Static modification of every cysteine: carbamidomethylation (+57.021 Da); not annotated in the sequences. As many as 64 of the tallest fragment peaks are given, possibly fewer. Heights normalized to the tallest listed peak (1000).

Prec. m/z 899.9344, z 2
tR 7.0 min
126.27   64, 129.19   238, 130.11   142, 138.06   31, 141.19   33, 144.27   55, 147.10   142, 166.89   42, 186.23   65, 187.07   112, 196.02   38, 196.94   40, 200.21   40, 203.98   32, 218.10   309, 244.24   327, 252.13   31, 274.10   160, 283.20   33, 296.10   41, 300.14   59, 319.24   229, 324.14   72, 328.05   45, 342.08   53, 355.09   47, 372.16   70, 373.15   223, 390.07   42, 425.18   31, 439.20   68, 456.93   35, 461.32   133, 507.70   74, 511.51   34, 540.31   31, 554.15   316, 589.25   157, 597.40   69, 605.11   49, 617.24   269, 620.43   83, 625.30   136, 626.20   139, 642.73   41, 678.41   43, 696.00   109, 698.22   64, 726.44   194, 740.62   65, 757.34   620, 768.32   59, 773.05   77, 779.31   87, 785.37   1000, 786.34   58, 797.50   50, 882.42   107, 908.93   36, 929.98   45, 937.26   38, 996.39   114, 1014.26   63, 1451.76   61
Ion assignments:
147.10  y1 +K
218.10  y2 +A
319.24  y3 +T
390.07  y4 +A
461.32  y5 +A
507.70  y10²⁺
244.24  b2 +RS
373.15  b3 +E
617.24  b5 +PF
785.37  b7 +PA
882.42  b8 +P
200.21  y2-H2O
372.16  y4-H2O
996.39  y10-H2O
355.09  b3-H2O
768.32  b7-NH3
589.25  a5
757.34  a7
129.19  a1 or y1-H2O
786.34  b7 isotope
Top candidate: RSEPFPAPPEDDAATAK, secure, 99%
Mods: none | Mass error: +0.5 ppm | Matched intensity: 58% | Backbone bonds with an ion: 10 of 16 | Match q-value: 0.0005 | Precursor neutral mass: 1797.854 Da

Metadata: Enzyme: trypsin. The instrument used was Orbitrap Fusion Lumos. The fragment scans are low resolution (about ±0.5 m/z).